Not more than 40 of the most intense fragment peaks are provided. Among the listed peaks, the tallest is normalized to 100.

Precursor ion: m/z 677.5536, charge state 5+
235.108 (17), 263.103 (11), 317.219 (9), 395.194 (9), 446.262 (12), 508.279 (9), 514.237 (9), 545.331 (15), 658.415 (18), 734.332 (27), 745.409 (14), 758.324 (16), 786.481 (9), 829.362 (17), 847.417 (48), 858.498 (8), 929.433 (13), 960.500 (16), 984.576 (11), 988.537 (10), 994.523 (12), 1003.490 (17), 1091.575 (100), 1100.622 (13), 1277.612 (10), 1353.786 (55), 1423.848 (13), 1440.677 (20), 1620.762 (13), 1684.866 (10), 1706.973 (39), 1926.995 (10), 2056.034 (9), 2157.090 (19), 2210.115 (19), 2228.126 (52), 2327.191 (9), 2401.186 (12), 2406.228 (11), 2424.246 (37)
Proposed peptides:
* DFVDKEILPVATELEHRDEYPTQIVEGLK, probability 0.99
Mods: none
Chemical formula: C152H239N37O50
Protein match: Acyl-CoA dehydrogenase (mmgC6, A0ABY3YV87)
Residues: 24-52
Taxon: Streptomyces rimosus
Measured neutral mass: 3382.732 Da
Peak annotations:
| m/z | ion |
|---|---|
| 2228.126 | y19 |
| 847.417 | b7 |
| 2424.246 | y21 |
| 734.332 | b6 |
| 2210.115 | y19-18 |
| 2157.090 | y18 |
| 658.415 | y6 |
| 235.108 | a2 |
| 960.500 | b8 |
| 545.331 | y5 |
| 446.262 | y4 |
| 2406.228 | y21-18 |
| 984.576 | y9 |
| 263.103 | b2 |
| 1926.995 | y16 |
| 1684.866 | y14 |
| 317.219 | y3 |
| 2327.191 | y20 |
| 786.481 | y7 |
| 2056.034 | y17 |

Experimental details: The sample derives from Streptomyces rimosus subsp. rimosus. Enzymatic digestion was performed using trypsin. Spectrometer: Q Exactive HF. These are deconvoluted peaks, so an ion of higher charge, the precursor included, can appear at its 1+ m/z.